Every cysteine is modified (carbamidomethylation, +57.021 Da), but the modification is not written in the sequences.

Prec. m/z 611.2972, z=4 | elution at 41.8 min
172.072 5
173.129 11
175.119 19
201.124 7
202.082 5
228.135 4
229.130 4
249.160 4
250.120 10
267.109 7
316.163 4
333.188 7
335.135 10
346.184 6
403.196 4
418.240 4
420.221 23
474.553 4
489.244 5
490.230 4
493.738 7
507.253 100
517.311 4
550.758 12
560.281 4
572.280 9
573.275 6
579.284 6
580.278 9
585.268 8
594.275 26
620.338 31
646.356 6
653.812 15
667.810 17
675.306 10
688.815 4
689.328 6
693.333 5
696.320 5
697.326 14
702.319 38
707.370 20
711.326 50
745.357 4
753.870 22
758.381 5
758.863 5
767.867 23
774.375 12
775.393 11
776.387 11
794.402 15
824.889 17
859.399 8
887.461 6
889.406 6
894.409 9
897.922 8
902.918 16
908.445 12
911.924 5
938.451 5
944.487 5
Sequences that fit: {"RGVSGDREENSFSLNSSISSSAR": "99%"}
Elemental formula: C97H160N34O40; Calculated mass: 2441.1531 Da; Explained intensity: 70%; Backbone bonds with an ion: 15 of 22; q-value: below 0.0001; Source protein: Microtubule-associated protein (MAP2, A0ABI7YUH5); Taxon: Felis catus; Residues the ladder does not order: R1-G5, R7-E9, S21-A22
Fragment annotation: 175.119 y1 +R, 333.188 y3 +SA, 420.221 y4 +S, 507.253 y5 +S, 620.338 y6 +I, 707.370 y7 +S, 794.402 y8 +S, 908.445 y9 +N, 229.130 b5^2+, 572.280 b6 +D, 493.738 b9^2+ +REE, 550.758 b10^2+ +N, 594.275 b11^2+ +S, 667.810 b12^2+ +F, 711.326 b13^2+ +S, 474.553 b13^3+, 767.867 b14^2+ +L, 824.889 b15^2+ +N, 911.924 b17^2+ +SS, 316.163 y3-NH3, 403.196 y4-NH3, 489.244 y5-H2O, 490.230 y5-NH3, 776.387 y8-H2O, 585.268 b11-H2O^2+, 702.319 b13-H2O^2+, 758.863 b14-H2O^2+, 859.399 b16-H2O^2+, 902.918 b17-H2O^2+, 173.129 SL-CO internal, 201.124 SL internal, 202.082 NS internal, 228.135 LN internal

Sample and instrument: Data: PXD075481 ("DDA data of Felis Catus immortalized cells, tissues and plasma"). organism=Felis catus. The sample: material: brain tissue; health: healthy. The protease used was trypsin. Acquisition details: instrument Q Exactive HF, fragmentation HCD.